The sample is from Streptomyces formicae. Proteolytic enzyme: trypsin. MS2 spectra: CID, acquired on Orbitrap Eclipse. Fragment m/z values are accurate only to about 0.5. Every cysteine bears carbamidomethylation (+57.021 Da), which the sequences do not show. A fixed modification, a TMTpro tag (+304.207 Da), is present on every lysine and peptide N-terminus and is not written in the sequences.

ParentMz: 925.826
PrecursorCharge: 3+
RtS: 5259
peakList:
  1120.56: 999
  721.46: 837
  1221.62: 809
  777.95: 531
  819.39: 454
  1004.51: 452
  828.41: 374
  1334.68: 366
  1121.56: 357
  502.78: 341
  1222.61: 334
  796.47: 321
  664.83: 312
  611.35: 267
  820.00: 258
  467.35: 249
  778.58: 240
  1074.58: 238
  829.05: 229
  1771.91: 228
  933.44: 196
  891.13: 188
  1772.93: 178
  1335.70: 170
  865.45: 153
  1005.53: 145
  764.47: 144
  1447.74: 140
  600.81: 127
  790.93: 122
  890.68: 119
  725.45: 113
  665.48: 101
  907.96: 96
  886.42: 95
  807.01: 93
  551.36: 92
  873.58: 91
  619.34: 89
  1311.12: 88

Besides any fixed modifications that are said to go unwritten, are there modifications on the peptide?
No.

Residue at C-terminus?
Arginine, symbol R.

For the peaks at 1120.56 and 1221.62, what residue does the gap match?
The difference is 101.06, which corresponds to threonine (T), residue mass 101.05.

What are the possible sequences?
  ADAYAHAPVQLITPSGDIFLSER, 0.99

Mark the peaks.
467.35 b6^2
502.78 b7^2
551.36 b8^2
600.81 b9^2
611.35 y11^2
664.83 b10^2
721.46 b11^2
725.45 b4
764.47 y6
777.95 b12^2
796.47 b5
819.39 b13-H2O^2
828.41 b13^2
886.42 y16^2
933.44 b6
1004.51 b7
1120.56 y10
1121.56 y10 M+1
1221.62 y11
1222.61 y11 M+1
1334.68 y12
1335.70 y12 M+1
1447.74 y13
1771.91 y16
1772.93 y16 M+1